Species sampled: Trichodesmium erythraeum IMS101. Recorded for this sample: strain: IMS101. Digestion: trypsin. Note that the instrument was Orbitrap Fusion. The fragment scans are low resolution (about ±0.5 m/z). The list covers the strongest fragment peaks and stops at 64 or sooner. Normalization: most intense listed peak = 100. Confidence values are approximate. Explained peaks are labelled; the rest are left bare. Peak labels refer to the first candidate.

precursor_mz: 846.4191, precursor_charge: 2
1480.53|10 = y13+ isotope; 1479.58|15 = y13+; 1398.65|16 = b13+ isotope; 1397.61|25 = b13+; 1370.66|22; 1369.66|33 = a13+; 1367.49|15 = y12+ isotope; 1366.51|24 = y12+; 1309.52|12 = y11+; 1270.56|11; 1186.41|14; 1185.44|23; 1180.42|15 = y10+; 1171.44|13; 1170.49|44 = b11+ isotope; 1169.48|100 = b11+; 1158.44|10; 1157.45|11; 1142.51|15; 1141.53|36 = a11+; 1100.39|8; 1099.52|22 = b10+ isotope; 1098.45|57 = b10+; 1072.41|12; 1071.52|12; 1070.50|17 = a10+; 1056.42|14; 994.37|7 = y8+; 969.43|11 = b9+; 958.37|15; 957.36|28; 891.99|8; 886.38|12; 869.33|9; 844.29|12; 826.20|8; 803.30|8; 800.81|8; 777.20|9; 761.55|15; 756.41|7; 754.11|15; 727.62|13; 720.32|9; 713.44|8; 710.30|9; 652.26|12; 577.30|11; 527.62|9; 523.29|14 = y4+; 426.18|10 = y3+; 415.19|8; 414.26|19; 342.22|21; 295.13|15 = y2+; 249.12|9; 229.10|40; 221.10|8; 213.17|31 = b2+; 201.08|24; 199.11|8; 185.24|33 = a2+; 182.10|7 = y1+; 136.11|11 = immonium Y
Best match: IVIGEGERDEAPMLY
Estimated confidence: 0.99
Other candidates: none close
Mods: none
Theoretical neutral mass: 1690.8236 Da
Backbone bonds with an ion: 11 of 14
Stretches of unproven order: I1-V2, G6-E7, R8-D9